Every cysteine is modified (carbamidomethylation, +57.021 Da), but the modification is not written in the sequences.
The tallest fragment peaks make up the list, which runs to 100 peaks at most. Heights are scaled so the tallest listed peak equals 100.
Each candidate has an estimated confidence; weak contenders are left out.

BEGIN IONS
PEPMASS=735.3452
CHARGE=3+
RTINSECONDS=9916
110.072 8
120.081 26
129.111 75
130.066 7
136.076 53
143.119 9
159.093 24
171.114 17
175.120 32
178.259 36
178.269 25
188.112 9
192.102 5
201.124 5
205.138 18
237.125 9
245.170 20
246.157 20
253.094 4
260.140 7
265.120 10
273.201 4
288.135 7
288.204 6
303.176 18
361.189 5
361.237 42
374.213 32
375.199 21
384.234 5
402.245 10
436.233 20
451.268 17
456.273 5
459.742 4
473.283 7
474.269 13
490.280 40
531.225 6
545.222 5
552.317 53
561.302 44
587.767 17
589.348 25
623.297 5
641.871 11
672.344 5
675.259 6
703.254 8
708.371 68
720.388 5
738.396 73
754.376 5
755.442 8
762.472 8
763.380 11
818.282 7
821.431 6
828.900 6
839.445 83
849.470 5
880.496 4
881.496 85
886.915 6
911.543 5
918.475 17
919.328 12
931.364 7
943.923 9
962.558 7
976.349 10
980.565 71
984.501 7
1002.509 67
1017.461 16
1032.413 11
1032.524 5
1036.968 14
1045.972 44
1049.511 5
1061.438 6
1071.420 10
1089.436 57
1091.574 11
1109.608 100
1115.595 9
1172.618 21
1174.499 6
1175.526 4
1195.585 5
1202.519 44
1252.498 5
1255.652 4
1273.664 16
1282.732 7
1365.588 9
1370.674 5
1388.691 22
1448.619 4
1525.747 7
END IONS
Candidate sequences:
1. IGFDDMHDTGIYTWTYLR - 99%
PTMs: none
Chemical formula: C101H142N24O30S
Calculated monoisotopic mass: 2203.0044 Da
Error: +4.2 ppm
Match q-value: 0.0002
Protein's organism: Rhizobium etli
Observed mass: 2203.014 Da
Fragment assignments:
H immonium: 110.07
F immonium: 120.08
Y immonium: 136.08
a2+: 143.12
W immonium: 159.09
b2+: 171.11
y1+: 175.12
internal-YT-CO: 237.13
internal-HD: 253.09
internal-TW-CO: 260.14
internal-YT: 265.12
internal-TW: 288.14
y2+: 288.20
y5-NH3++: 361.19
y3+: 451.27
b10++: 545.22
y4+: 552.32
y5-H2O+: 720.39
y5+: 738.40
y12-H2O++: 754.38
y12++: 763.38
y6-H2O+: 821.43
y13++: 828.90
y6+: 839.45
b8+: 931.36
y15++: 943.92
y7-H2O+: 984.50
y7+: 1002.51
y16++: 1017.46
b9+: 1032.41
y17-H2O++: 1036.97
y17++: 1045.97
a10+: 1061.44
b10-H2O+: 1071.42
b10+: 1089.44
y8+: 1115.60
y9+: 1172.62
b11+: 1202.52
y10-H2O+: 1255.65
y10+: 1273.66
b12+: 1365.59
y11-H2O+: 1370.67
y11+: 1388.69
b13-H2O+: 1448.62
y12+: 1525.75

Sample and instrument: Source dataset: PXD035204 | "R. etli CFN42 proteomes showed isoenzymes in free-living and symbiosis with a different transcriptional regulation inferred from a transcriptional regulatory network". The biological source of the sample is Rhizobium etli CFN 42. The sample: strain: CFN42; material: bacteroids from root nodules; setting: symbiosis with Phaseolus vulgaris; time: 18 days post-inoculation. Protein digestion was performed with trypsin. Acquired on LTQ with HCD.